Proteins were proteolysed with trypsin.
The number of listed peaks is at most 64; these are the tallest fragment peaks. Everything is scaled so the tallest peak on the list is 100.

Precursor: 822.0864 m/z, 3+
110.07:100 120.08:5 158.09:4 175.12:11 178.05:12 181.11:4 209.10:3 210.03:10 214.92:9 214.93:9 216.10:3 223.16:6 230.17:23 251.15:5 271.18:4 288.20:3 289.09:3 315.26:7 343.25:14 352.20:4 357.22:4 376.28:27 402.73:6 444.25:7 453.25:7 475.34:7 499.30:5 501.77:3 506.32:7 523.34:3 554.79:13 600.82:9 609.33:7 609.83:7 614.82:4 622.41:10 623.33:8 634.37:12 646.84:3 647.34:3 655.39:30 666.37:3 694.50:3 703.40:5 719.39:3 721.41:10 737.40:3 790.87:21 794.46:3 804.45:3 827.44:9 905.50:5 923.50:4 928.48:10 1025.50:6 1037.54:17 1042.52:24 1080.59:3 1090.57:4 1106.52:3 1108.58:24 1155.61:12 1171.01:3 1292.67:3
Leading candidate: (+229.16)-IYQSTTNAHINTGDGVGM(+15.99)AIR
ID confidence: confident
Modified residues: a TMT 6/10/11-plex tag on the N-terminus and oxidation on M18; Theoretical neutral mass: 2463.2379 Da; Bond coverage: 12 of 20; Measured neutral mass: 2463.237 Da; Residues whose order the peaks leave open: N11-D14, G15-A19
Labelled peaks: 110.07 [imm H], 158.09 [y1-17], 175.12 [y1], 181.11 [internal AH-28], 209.10 [internal AH], 216.10 [internal QS], 223.16 [internal HI-28], 230.17 [tag ion], 251.15 [internal HI], 271.18 [y2-17], 288.20 [y2], 315.26 [a1], 343.25 [b1], 499.30 [y5-64], 506.32 [b2], 614.82 [b9-17^2], 623.33 [b9^2], 634.37 [b3], 655.39 [y7-64], 703.40 [b4-18], 719.39 [y7], 721.41 [b4], 804.45 [b5-18], 827.44 [y9-64], 905.50 [b6-18], 923.50 [b6], 928.48 [y10-64], 1037.54 [b7], 1042.52 [y11-64], 1080.59 [a8], 1090.57 [b8-18], 1106.52 [y11], 1108.58 [b8], 1155.61 [y12-64], 1292.67 [y13-64]